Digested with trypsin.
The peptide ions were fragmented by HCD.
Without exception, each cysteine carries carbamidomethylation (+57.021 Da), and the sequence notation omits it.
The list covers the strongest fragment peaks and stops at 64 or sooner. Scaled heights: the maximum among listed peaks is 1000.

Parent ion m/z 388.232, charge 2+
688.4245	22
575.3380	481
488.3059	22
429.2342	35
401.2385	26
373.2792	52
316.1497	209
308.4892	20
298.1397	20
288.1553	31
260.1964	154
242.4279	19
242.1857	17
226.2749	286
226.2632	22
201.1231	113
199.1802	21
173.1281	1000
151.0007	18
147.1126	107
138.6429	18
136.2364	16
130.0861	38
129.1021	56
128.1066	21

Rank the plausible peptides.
{"SLSDILK": "99%"}

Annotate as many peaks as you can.
129.1021 y1-H2O+, 130.0861 y1-NH3+, 147.1126 y1+, 173.1281 a2+, 201.1231 b2+, 242.1857 y2-H2O+, 260.1964 y2+, 288.1553 b3+, 298.1397 int(LSD-H2O), 316.1497 int(LSD), 373.2792 y3+, 429.2342 int(LSDI), 488.3059 y4+, 575.3380 y5+, 688.4245 y6+

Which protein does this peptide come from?
DNA-directed RNA polymerase subunit beta' C-terminal section (rpoC1B, Q8HUH0, Chlamydomonas reinhardtii), residues 74 to 80 (shared; other genes: 2).